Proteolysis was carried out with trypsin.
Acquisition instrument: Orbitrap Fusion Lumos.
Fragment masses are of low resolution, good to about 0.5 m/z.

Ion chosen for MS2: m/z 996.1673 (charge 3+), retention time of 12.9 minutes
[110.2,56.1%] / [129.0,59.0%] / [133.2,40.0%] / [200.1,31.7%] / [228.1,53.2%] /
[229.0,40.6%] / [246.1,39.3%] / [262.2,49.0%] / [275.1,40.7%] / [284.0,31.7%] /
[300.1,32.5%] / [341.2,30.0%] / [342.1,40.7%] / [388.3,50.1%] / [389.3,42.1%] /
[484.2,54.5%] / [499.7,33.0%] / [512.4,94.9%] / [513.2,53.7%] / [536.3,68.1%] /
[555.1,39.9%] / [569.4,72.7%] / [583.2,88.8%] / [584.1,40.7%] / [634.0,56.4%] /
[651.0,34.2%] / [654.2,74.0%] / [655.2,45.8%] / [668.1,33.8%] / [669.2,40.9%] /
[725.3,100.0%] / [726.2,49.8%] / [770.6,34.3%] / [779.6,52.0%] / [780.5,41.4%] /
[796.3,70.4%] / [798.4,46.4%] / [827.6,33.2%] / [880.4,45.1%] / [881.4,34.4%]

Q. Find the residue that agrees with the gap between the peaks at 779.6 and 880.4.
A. Spacing 100.8 -> threonine (T), residue mass 101.0.

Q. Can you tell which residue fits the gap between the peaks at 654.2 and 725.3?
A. For a gap of 71.1, the match is alanine (A), with residue mass 71.0.

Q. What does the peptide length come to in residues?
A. It has 28 residues.

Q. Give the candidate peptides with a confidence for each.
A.
  TC(cam)LHAAAAGGNLEC(cam)LNLLLNTGADFNKK 99%

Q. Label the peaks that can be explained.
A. 110.2 [immonium H], 262.2 [b2], 275.1 [y2], 536.3 [y4], 569.4 [b12 2+], 583.2 [b5], 584.1 [b5 isotope], 634.0 [b13 2+], 654.2 [b6], 725.3 [b7], 726.2 [b7 isotope], 770.6 [b15 2+], 779.6 [y7], 796.3 [b8], 827.6 [b16 2+], 880.4 [y8]

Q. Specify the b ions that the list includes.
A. b2, b5, b6, b7, b8, b12, b13, b15 and b16.

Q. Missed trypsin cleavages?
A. 1 altogether: after K27.